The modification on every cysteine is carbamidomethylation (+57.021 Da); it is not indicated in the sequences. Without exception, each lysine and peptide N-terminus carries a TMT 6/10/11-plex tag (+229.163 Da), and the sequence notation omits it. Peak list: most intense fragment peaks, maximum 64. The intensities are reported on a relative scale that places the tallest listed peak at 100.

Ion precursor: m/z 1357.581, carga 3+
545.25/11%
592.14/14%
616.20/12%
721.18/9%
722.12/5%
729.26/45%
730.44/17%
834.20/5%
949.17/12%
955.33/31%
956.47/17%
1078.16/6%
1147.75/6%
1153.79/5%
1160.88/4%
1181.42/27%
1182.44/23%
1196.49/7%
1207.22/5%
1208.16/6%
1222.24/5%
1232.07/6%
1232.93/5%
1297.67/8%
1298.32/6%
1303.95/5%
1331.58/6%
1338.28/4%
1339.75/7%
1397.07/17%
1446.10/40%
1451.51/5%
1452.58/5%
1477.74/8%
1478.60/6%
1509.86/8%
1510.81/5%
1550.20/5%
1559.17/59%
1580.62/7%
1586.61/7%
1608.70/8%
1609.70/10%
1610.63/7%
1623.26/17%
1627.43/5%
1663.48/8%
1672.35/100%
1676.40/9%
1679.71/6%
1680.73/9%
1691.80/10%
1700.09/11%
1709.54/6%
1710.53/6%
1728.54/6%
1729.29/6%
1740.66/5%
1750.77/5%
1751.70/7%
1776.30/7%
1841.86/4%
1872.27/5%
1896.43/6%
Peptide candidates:
* VTDALPEPEPAGAMAAS[Phospho]EEGEEEEDEEDLEAMQSR - 99%
Modified residues: phosphorylation on S17 | Molecular formula: C160[13C]4H258N40[15N]O73PS2 | Matched intensity: 42% | Backbone bonds with an ion: 16 of 34 | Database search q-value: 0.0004 | From protein: Charged multivesicular body protein 3 (Chmp3, Q9CQ10) | Location: 184-218 | Residues whose order the peaks leave open: V1-D3, P8-P10, A11-A13, S17-E21, E24-E27, A31-R35
Ion assignments: b_5 = 729.26; b_7 = 955.33; b_9 or b_21^2+ = 1181.42; y_25^2+ = 1397.07; b_5 iso1 = 730.44; y_29^2+ = 1623.26; b_7 iso1 = 956.47; y_5 = 592.14; b_4 = 616.20; y_8 = 949.17; b_3 = 545.25; y_6 = 721.18; b_13 = 1477.74; b_14 = 1608.70; y_20^2+ = 1196.49; y_31^2+ = 1728.54; y_21^2+ = 1232.07; b_13 iso1 = 1478.60; b_11-H2O = 1331.58; b_15 = 1679.71; y_14 = 1709.54; y_14 iso1 = 1710.53; y_6 iso1 = 722.12; y_7 = 834.20; b_16 = 1750.77; y_12 = 1451.51; y_19^2+ = 1160.88

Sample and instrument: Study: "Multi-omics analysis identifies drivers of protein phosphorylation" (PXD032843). Sample source (organism): Mus musculus. Experimental condition: strain: Collaborative Cross strains (mixed in multiplex); material: liver; treatment: fasted 6 hours; extract: Fe-NTA phosphopeptide enrichment; multiplexed samples: male and female mice of 58 Collaborative Cross strains plus pooled reference. Proteolytic enzyme: trypsin. The method of fragmentation was CID. Fragment m/z values are accurate only to about 0.5.